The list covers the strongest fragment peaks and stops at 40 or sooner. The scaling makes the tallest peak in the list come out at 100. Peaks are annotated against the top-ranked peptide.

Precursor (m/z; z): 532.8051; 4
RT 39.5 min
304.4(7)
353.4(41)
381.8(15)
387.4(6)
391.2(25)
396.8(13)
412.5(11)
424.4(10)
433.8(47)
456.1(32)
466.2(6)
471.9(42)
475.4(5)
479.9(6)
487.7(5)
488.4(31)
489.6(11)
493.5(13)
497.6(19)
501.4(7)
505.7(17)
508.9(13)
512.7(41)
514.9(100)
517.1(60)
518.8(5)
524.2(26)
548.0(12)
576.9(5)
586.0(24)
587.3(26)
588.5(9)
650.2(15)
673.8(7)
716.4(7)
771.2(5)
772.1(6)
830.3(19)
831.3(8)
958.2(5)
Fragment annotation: y4 (488.4), y5 +V (587.3), y6 +E (716.4), y7 +N (830.3), y8^2+ +Q (479.9), b3^2+ +[+229.1629]-GK[+229.1629]E (387.4), b4^2+ +H (456.1), b6^2+ +M[+15.9949]I (586.0), b7^2+ +Q (650.2), b7^3+ (433.8), b8^3+ +N (471.9), b9^2+ +E (771.2), b9^3+ (514.9), y4 13C (489.6), y7 13C (831.3)
Best match: [+229.1629]-GK[+229.1629]EHM[+15.9949]IQNEVSILR, very high, 99%
Mods: a TMT 6/10/11-plex tag on the N-terminus, a TMT 6/10/11-plex tag on K2 and oxidation on M5; Mass error: +1.7 ppm; Intensity explained: 50%; Bond coverage: 7 of 13; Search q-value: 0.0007; Protein match: Serine/threonine-protein kinase DCLK1 (DCLK1, O15075); Measured neutral mass: 2127.191 Da; Residues whose order the peaks leave open: G1-E3, M5-I6, S11-R14

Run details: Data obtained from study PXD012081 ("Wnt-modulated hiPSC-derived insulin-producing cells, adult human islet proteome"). Origin (species): Homo sapiens. Recorded for this sample: run type: fraction series; material: hiPSC-derived pancreatic endocrine cells and adult pancreatic islets (mixed in TMT pool); extract: basic pH reversed-phase peptide fraction. Proteins were digested with trypsin. MS instrument: Orbitrap Fusion | fragmentation: CID. Fragment m/z values are accurate only to about 0.5.